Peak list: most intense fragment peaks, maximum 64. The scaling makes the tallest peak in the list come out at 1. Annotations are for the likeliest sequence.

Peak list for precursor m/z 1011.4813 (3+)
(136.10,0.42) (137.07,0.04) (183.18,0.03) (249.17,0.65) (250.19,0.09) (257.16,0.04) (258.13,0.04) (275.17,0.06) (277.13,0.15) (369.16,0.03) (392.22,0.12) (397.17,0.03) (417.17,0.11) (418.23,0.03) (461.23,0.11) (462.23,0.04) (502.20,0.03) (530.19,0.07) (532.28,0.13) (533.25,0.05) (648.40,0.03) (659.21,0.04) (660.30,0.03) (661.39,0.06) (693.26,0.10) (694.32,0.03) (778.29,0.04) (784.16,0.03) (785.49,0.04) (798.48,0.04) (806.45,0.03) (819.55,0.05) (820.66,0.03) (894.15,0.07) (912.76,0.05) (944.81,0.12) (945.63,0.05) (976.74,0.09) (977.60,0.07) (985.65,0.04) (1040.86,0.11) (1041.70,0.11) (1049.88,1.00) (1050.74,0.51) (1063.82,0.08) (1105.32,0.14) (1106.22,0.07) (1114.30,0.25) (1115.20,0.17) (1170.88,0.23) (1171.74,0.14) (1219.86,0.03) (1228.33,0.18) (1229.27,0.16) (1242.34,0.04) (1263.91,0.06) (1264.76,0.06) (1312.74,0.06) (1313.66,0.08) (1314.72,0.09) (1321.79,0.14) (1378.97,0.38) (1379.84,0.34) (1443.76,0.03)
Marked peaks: immonium Y = 136.10, a2 = 249.17, y2-H2O = 257.16, y2-NH3 = 258.13, y2 = 275.17, b2 = 277.13, b3 = 392.22, y3 = 461.23, y3 isotope = 462.23, y4 = 532.28, y4 isotope = 533.25, y5 = 661.39, b6 = 693.26, b6 isotope = 694.32, y6 = 798.48, b7 = 806.45, y14²⁺ = 894.15, y15²⁺ = 944.81, y17²⁺ = 1049.88, y18²⁺ = 1114.30, y19²⁺ = 1170.88, y20²⁺ = 1228.33, y10 = 1313.66, y10 isotope = 1314.72, y23²⁺ = 1378.97
Ranking:
1. YIDS[Formyl]ADLEPITSQEEPVRYHEAWQK | leaning
Measured neutral mass: 3031.422 Da

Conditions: The sample is from Homo sapiens. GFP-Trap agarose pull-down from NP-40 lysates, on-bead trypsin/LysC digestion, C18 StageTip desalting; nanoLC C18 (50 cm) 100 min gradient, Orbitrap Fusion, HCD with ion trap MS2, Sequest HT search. Digestion protease: trypsin. Fragmentation: HCD; instrument: Orbitrap Fusion. Expect fragment mass errors of up to 0.5 m/z.